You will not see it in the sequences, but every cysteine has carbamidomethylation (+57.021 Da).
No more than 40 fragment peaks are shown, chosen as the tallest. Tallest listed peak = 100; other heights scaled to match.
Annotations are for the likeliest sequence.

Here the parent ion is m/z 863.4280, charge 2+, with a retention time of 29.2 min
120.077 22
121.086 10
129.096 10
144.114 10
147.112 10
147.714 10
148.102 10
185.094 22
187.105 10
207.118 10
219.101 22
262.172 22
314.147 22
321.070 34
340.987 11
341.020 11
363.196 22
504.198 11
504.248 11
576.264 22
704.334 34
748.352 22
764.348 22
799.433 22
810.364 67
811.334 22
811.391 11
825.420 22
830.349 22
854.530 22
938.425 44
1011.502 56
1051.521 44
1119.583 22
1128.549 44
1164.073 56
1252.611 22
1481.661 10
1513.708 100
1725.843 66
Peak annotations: 147.112 -> y1; 810.364 -> y8; 938.425 -> y9; 1051.521 -> y10; 1513.708 -> y14; 187.105 -> y2-NH3; 748.352 -> y14-H2O++; 1128.549 -> b11-NH3
Sequences that fit:
1. VIPSFMLQGGDFETGK (0.90)
Modifications: none
Formula: C78H120N18O24S
Theoretical neutral mass: 1724.8444 Da
Share of listed intensity explained: 33%
Residues the ladder does not order: V1-I2, P3-M6, G9-G15

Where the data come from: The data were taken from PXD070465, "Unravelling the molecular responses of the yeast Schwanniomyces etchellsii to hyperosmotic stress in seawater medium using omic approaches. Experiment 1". Experimental condition: organism: Schwanniomyces etchellsii; strain: CECT 11406; material: yeast cells. Protease: trypsin. The mass spectrometer used for acquisition was TripleTOF 6600+.